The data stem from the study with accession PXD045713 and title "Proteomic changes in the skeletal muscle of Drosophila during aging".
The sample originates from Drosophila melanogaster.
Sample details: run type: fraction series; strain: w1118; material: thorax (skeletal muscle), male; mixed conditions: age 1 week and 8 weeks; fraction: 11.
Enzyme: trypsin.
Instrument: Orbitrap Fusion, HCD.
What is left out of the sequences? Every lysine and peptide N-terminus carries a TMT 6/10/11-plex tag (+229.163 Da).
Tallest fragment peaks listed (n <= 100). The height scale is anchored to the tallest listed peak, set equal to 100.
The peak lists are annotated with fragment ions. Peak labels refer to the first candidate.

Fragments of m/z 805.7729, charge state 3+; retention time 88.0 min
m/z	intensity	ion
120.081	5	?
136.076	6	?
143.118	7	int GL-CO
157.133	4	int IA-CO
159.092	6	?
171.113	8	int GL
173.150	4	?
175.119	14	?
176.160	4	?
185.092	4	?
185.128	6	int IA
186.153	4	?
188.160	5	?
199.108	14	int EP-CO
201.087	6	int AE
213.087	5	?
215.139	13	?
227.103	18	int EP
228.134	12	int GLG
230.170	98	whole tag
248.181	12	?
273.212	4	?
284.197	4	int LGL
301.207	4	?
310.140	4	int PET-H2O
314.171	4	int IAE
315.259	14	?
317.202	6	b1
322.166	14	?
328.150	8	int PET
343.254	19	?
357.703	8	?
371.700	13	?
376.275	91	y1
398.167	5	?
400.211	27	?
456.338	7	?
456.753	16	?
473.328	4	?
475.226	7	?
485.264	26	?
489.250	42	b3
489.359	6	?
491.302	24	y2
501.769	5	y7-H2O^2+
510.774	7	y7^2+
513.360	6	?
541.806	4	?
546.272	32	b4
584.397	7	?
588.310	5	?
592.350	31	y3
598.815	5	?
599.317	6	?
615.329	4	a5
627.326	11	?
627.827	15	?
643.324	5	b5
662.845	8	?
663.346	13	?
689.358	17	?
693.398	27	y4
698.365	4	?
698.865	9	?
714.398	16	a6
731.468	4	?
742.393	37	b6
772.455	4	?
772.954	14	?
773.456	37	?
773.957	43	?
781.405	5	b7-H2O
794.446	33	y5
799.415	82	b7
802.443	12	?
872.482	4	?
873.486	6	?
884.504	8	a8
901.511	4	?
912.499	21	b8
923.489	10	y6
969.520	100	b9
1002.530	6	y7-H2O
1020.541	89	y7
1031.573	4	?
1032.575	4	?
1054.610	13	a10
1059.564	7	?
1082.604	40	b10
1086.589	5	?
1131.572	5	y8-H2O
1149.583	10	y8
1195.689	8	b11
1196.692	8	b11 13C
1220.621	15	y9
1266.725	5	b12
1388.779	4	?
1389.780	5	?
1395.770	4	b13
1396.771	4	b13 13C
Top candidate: SGDGPVGLGLIAEPETTTDK
Confidence: secure
Lower-ranked matches: none found
Theoretical neutral mass: 2414.2946 Da | Precursor error: +0.9 ppm | Matched intensity: 65% | Cleavages seen: 18 of 19 | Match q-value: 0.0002 | Neutral mass: 2414.297 Da